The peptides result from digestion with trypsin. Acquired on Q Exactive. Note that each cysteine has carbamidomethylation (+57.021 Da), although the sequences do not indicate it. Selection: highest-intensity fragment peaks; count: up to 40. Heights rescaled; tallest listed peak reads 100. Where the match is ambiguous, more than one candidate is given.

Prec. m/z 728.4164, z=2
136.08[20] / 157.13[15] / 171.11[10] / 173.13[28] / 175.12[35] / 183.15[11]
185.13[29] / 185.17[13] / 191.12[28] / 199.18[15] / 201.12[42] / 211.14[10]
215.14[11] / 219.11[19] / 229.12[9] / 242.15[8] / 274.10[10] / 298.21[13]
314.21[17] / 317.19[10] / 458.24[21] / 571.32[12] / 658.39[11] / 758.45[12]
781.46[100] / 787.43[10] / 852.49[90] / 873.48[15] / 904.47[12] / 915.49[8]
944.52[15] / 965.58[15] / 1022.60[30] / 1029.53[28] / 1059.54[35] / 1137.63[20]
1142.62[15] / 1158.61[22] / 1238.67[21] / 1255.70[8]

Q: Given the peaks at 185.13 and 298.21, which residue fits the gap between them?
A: Observed 113.08, residue mass 113.08, matched to leucine or isoleucine (L/I).

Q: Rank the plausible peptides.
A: IAIVDADALQASIR, probability 0.99

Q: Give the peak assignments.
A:
* 157.13 = a2
* 175.12 = y1
* 185.13 = b2
* 298.21 = b3
* 758.45 = y7
* 873.48 = y8
* 944.52 = y9
* 1059.54 = y10
* 1158.61 = y11

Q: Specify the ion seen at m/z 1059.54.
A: Assignment for m/z 1059.54: y10, i.e. the last 10 residues (DADALQASIR), charge 1+.

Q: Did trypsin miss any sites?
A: None present.